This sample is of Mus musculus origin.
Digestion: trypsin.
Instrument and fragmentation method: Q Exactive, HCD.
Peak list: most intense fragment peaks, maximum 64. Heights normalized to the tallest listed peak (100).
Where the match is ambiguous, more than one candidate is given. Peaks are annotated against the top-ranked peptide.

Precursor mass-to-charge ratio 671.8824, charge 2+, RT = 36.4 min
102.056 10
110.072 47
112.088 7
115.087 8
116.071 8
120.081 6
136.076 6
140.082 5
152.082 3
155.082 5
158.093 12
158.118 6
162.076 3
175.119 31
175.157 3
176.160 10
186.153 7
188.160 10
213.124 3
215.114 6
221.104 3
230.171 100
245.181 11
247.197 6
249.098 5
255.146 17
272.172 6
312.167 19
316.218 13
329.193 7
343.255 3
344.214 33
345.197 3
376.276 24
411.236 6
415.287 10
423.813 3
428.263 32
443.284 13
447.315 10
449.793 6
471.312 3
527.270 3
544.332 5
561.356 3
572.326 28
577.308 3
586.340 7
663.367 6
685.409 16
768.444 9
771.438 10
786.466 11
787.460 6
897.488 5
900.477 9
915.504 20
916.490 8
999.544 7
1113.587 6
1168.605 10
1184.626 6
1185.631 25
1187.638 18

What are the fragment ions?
[(175.12, "y1"), (272.17, "y2"), (329.19, "y3"), (428.26, "y4"), (771.44, "y7"), (900.48, "y8"), (999.54, "y9"), (344.21, "b1"), (443.28, "b2"), (572.33, "b3"), (685.41, "b4"), (786.47, "b5"), (915.50, "b6"), (158.09, "y1-NH3"), (255.15, "y2-NH3"), (312.17, "y3-NH3"), (411.24, "y4-NH3"), (768.44, "b5-H2O"), (897.49, "b6-H2O"), (316.22, "a1"), (415.29, "a2"), (544.33, "a3"), (663.37, "precursor-NH3^2"), (155.08, "int. GP"), (102.06, "immonium E"), (112.09, "immonium R-NH3"), (230.17, "intact tag")]

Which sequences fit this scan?
(tmt)-NVELTEVGPR [firm]

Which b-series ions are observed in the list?
b1, b2, b3, b4, b5 and b6.

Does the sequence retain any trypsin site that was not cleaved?
No missed cleavages.